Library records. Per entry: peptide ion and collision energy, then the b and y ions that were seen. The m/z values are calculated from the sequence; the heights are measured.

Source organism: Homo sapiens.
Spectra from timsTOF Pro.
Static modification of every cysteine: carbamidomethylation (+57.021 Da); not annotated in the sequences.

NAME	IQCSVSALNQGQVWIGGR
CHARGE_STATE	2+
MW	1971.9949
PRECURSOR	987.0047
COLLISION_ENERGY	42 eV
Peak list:
#1 289.162,43 y3
#2 402.181,21 b3
#3 402.246,40 y4
#4 489.213,34 b4
#5 588.281,15 b5
#6 588.325,78 y5
#7 675.313,35 b6
#8 687.394,100 y6
#9 746.350,86 b7
#10 815.452,56 y7
#11 859.434,15 b8
#12 872.474,43 y8
#13 973.477,11 b9
#14 1000.532,28 y9
#15 1101.536,18 b10
#16 1114.575,33 y10
#17 1158.557,24 b11
#18 1227.659,23 y11
#19 1286.616,11 b12
#20 1298.696,15 y12
#21 1385.684,25 b13
#22 1385.728,19 y13
#23 1484.797,30 y14
#24 1571.829,11 y15
#25 1684.848,12 b15

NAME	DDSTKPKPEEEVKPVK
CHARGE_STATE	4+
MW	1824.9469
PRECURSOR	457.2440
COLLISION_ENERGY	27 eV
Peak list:
#1 343.234,23 y3
#2 471.329,72 y4
#3 570.397,48 y5
#4 628.786,66 b11^2+
#5 640.366,81 y11^2+
#6 699.440,49 y6
#7 704.414,100 y12^2+
#8 742.367,78 b13^2+
#9 772.384,69 b7
#10 828.483,11 y7
#11 840.428,77 b15^2+
#12 957.525,48 y8
#13 1054.578,23 y9

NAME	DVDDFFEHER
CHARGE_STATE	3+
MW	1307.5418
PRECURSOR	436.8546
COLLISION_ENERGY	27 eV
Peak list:
#1 304.162,41 y2
#2 432.704,100 y6^2+
#3 441.220,59 y3
#4 445.157,63 b4
#5 490.217,70 y7^2+
#6 547.731,76 y8^2+
#7 570.263,97 y4
#8 717.331,55 y5
#9 864.400,32 y6
#10 979.427,14 y7

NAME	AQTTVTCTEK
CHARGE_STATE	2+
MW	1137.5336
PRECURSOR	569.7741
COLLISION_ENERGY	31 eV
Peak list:
#1 537.234,52 y4
#2 638.281,75 y5
#3 737.350,16 y6
#4 838.398,29 y7
#5 939.445,100 y8
#6 992.435,71 b9

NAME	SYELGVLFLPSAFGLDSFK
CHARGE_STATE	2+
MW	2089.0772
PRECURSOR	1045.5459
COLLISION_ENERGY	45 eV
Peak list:
#1 380.145,70 b3
#2 550.251,30 b5
#3 649.319,96 b6
#4 762.403,56 b7
#5 813.414,68 y7
#6 909.472,100 b8
#7 1068.536,69 y10
#8 1181.620,39 y11
#9 1328.688,45 y12
#10 1441.773,80 y13

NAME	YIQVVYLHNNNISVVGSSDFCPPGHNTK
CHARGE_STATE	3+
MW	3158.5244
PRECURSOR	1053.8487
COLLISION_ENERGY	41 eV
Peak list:
#1 362.203,45 y3
#2 405.213,56 b3
#3 499.262,41 y4
#4 504.282,38 b4
#5 529.248,100 y9^2+
#6 603.350,55 b5
#7 653.337,39 y6
#8 679.846,44 b11^2+
#9 702.304,54 y13^2+
#10 736.388,65 b12^2+
#11 750.389,45 y7
#12 751.838,58 y14^2+
#13 779.904,56 b13^2+
#14 801.372,54 y15^2+
#15 879.497,34 b7
#16 910.420,44 y8
#17 950.999,65 b17^2+
#18 1016.556,29 b8
#19 1052.029,40 b19^2+
#20 1057.488,32 y9
#21 1141.024,51 y21^2+
#22 1259.547,25 y11
#23 1279.098,65 y23^2+
#24 1328.632,59 y24^2+
#25 1346.579,5 y12
#26 1403.601,11 y13
#27 1471.769,18 b12
#28 1502.669,43 y14

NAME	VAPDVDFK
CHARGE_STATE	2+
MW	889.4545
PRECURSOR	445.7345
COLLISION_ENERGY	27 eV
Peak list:
#1 294.181,92 y2
#2 409.208,54 y3
#3 508.277,40 y4
#4 623.304,100 y5
#5 720.356,52 y6
#6 791.393,44 y7

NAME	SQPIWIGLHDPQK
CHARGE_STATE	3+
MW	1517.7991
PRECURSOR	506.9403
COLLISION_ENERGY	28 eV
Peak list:
#1 216.098,32 b2
#2 275.171,26 y2
#3 312.659,35 y5^2+
#4 372.224,57 y3
#5 397.711,3 y7^2+
#6 426.235,27 b4
#7 454.253,27 y8^2+
#8 487.251,27 y4
#9 547.293,30 y9^2+
#10 603.835,33 y10^2+
#11 624.310,60 y5
#12 652.362,37 y11^2+
#13 737.394,24 y6
#14 782.420,19 b7
#15 794.416,100 y7
#16 907.500,27 y8
#17 1093.579,51 y9
#18 1206.663,16 y10

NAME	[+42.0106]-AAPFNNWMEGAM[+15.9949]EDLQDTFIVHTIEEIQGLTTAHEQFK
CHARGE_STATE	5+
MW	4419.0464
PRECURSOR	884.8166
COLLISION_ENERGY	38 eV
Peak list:
#1 294.181,77 y2
#2 430.717,51 y7^2+
#3 551.282,55 y4
#4 566.293,59 y10^2+
#5 686.865,100 y12^2+
#6 688.341,42 y5
#7 759.378,53 y6
#8 815.907,69 y14^2+
#9 860.426,16 y7
#10 922.973,67 y16^2+
#11 961.474,59 y8
#12 1097.579,63 y19^2+
#13 1131.579,70 y10

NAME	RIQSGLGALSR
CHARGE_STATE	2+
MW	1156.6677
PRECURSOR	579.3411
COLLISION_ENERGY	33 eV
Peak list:
#1 398.251,62 b3
#2 542.305,49 b5
#3 673.399,30 y7
#4 760.431,51 y8
#5 783.447,55 b8
#6 888.490,100 y9
#7 896.531,77 b9
#8 983.563,72 b10
#9 1001.574,36 y10

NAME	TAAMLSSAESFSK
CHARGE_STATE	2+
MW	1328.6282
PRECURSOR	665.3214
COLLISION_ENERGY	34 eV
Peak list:
#1 244.129,100 b3
#2 668.325,97 y6
#3 842.389,70 y8
#4 949.430,56 b10
#5 955.473,82 y9
#6 1086.514,59 y10
#7 1157.551,69 y11

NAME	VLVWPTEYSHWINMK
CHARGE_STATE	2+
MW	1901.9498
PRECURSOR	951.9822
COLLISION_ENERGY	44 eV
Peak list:
#1 213.160,76 b2
#2 312.228,44 b3
#3 392.196,43 y3
#4 498.307,100 b4
#5 505.280,37 y4
#6 595.360,33 b5
#7 691.360,30 y5
#8 828.419,19 y6
#9 915.451,32 y7
#10 1075.546,16 b9
#11 1078.514,26 y8
#12 1207.556,57 y9
#13 1308.604,25 y10
#14 1398.684,26 b11
#15 1405.657,30 y11